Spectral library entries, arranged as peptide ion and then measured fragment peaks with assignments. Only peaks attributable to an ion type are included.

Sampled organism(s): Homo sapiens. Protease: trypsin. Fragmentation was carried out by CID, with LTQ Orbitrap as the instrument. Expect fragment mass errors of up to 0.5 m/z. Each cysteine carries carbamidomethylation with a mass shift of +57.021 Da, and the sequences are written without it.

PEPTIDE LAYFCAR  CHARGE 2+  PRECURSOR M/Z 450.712
- 157.14;196 (a2 or y1-H2O)
- 185.10;154 (b2)
- 228.19;667 (y2-H2O)
- 246.25;33 (y2)
- 348.40;150 (b3)
- 358.78;727 (y5^2+)
- 406.33;169 (y3)
- 495.37;35 (b4)
- 553.32;402 (y4)
- 637.41;141 (b5-H2O)
- 716.51;999 (y5)
ID confidence: very likely

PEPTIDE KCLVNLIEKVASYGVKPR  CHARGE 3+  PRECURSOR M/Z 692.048
- 400.46;84 (y3)
- 499.48;66 (y4)
- 501.47;59 (b4)
- 553.06;93 (y10^2+)
- 556.43;330 (y5)
- 557.46;72 (y5 isotope)
- 599.61;220 (b10^2+)
- 617.53;80 (y11^2+)
- 635.16;91 (b11^2+)
- 649.81;169 (y17^3+)
- 719.60;124 (y6)
- 728.57;66 (b6)
- 730.66;51 (y13^2+)
- 787.68;164 (y14^2+)
- 806.58;313 (y7)
- 807.53;102 (y7 isotope)
- 837.26;259 (y15^2+)
- 841.46;87 (b7)
- 842.56;54 (b7 isotope)
- 877.60;473 (y8)
- 878.64;172 (y8 isotope)
- 893.89;361 (y16^2+)
- 970.54;161 (b8)
- 971.56;90 (b8 isotope)
- 973.90;999 (y17^2+)
- 976.74;203 (y9)
- 977.64;104 (y9 isotope)
- 1098.75;49 (b9)
- 1233.80;72 (y11)
- 1234.76;59 (y11 isotope)
ID confidence: near certain